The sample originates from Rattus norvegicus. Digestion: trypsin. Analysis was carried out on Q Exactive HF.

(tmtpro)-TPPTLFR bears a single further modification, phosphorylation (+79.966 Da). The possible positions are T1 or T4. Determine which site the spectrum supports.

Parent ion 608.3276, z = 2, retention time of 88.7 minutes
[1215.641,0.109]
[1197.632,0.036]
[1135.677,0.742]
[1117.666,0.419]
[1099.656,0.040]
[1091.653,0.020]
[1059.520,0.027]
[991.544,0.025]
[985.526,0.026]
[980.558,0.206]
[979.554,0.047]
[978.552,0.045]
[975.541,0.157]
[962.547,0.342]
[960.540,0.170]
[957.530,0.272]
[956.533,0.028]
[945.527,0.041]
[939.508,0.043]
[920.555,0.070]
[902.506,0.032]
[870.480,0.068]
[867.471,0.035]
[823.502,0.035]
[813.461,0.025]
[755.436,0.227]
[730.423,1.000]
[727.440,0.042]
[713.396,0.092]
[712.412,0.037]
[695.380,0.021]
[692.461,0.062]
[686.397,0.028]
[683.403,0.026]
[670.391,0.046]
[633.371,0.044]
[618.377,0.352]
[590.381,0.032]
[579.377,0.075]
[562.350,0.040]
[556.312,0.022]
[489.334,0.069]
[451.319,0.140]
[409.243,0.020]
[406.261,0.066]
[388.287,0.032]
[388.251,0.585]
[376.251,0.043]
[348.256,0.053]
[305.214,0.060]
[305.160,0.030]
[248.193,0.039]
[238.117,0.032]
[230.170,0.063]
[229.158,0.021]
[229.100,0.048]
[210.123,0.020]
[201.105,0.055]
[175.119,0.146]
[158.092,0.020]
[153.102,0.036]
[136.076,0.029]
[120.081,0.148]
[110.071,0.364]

site: T1 | peptide: (tmtpro)-T(ph)PPTLFR. y5 at 633.371 and y6 at 730.423 will fit T1 but will not fit T4.

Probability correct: 99%
Explained peaks: immonium F (120.081), y1-NH3 (158.092), y1 (175.119), y2-NH3 (305.160), tag ion (305.214), int. PPTL (409.243), int. PPTLF (556.312), y5 (633.371), b4-H3PO4 (683.403), y6-H2O (712.412), y6-NH3 (713.396), y6 (730.423), precursor (1215.641)